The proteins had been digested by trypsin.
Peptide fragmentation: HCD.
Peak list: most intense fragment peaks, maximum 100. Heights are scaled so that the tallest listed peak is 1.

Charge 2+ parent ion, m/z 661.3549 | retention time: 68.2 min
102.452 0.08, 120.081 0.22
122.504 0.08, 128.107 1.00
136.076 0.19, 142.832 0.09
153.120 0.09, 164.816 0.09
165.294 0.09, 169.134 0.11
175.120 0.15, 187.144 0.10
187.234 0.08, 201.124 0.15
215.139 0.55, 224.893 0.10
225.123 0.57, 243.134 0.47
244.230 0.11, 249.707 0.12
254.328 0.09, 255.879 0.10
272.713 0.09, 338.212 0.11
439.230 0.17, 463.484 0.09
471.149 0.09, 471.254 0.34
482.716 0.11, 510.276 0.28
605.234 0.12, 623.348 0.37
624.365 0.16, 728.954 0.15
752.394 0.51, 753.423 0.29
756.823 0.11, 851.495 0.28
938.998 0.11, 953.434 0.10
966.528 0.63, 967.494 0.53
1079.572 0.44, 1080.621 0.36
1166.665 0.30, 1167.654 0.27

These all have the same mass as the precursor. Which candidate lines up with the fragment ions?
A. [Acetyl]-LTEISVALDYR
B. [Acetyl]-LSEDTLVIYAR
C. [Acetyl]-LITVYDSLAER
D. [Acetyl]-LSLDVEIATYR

The answer is D.

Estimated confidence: 0.99
Matched peaks: y1+ = 175.120, y3+ = 439.230, y4+ = 510.276, y5+ = 623.348, y6+ = 752.394, y9+ = 1079.572, b2+ = 243.134, b4+ = 471.254, b2-H2O+ = 225.123, b3-H2O+ = 338.212, b9-H2O+ = 966.528, a1+ = 128.107, a2+ = 215.139, SL internal = 201.124, Y immonium = 136.076